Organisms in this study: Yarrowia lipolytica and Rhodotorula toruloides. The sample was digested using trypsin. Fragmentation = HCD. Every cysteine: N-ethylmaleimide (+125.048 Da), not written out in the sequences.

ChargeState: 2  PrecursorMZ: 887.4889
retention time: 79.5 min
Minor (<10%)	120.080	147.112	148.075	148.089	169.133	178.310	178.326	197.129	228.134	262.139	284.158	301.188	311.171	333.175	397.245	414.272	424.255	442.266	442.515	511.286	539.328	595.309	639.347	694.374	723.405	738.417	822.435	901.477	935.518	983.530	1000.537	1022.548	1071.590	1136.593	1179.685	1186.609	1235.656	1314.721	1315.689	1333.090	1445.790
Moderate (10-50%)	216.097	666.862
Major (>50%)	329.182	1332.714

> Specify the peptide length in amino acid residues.
16 residues.

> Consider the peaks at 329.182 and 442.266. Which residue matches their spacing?
The step is 113.084; leucine or isoleucine (L/I) has residue mass 113.084 and matches it.

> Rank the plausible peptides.
1. TNLLPVNSLQVYVADK [99%]

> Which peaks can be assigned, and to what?
y12 (1332.714) | b3 (329.182) | b2 (216.097) | y12^2 (666.862) | y10 (1136.593) | b4 (442.266) | y13 (1445.790) | y13^2 (723.405) | y5 (595.309) | a4 (414.272) | b3-H2O (311.171) | y7 (822.435) | PVNSLQ internal (639.347) | y11 (1235.656) | y9 (1022.548) | y12-NH3 (1315.689) | a3 (301.188) | y3 (333.175) | PV-CO internal (169.133) | y8 (935.518) | y6 (694.374) | PV internal (197.129) | b11 (1179.685) | PVNSL internal (511.286) | y1 (147.112) | b4-H2O (424.255) | NL internal (228.134) | y2 (262.139)

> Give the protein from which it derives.
Structural maintenance of chromosomes protein (Rt10032_c01g0560, A0A511K862, Rhodotorula toruloides), residues 683 to 698; it is shared, with other genes numbering 2.

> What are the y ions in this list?
y1, y2, y3, y5, y6, y7, y8, y9, y10, y11, y12 and y13.